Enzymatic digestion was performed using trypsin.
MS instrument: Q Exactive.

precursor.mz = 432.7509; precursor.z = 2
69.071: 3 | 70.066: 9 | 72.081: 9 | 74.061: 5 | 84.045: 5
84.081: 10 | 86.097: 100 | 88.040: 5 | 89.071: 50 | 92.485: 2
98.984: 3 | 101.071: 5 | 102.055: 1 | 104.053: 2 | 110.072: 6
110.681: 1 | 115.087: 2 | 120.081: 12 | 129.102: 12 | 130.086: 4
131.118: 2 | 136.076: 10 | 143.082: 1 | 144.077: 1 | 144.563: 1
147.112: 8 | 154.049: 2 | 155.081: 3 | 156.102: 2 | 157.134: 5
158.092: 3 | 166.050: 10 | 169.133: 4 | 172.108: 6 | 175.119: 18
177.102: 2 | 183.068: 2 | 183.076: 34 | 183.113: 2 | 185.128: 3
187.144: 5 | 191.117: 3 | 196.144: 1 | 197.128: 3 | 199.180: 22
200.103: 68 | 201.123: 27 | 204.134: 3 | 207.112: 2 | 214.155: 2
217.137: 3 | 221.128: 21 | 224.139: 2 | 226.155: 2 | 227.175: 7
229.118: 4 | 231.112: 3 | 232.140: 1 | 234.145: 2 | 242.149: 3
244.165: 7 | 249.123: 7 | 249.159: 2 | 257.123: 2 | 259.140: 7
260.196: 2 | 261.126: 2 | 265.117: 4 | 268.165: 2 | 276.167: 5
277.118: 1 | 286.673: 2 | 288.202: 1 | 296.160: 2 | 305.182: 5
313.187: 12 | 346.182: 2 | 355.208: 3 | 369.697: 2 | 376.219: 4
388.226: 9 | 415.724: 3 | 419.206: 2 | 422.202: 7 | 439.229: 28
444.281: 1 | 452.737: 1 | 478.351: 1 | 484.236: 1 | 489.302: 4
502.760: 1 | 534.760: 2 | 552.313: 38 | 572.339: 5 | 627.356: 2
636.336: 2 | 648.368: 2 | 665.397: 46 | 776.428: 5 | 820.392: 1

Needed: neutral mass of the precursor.
The neutral mass is 863.487 Da, from (m/z − 1.00728) × 2.

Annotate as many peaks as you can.
m/z 175.12: y1
m/z 276.17: y2
m/z 439.23: y3
m/z 552.31: y4
m/z 665.40: y5
m/z 200.10: b2
m/z 313.19: b3
m/z 158.09: y1-17
m/z 259.14: y2-17
m/z 422.20: y3-17
m/z 648.37: y5-17
m/z 776.43: y6-17
m/z 388.23: y6-18^2
m/z 183.08: b2-17
m/z 296.16: b3-17
m/z 172.11: a2
m/z 199.18: LI-28 internal
m/z 214.16: QL-28 internal
m/z 227.18: LI internal
m/z 242.15: QL internal
m/z 265.12: YT internal
m/z 74.06: immonium T
m/z 84.05: immonium Q-17
m/z 86.10: immonium L/I
m/z 101.07: immonium Q
m/z 136.08: immonium Y

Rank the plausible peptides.
1. AQLIYTR (confidence 99%)

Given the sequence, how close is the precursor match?
By calculation the m/z is 432.7505, which means an error of +0.9 ppm.

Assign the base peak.
Assignment for m/z 86.097: immonium L/I, i.e. the immonium ion of leucine or isoleucine.

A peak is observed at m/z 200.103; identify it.
Ion b2 is the peak at m/z 200.103: the first 2 residues (AQ), charge 1+.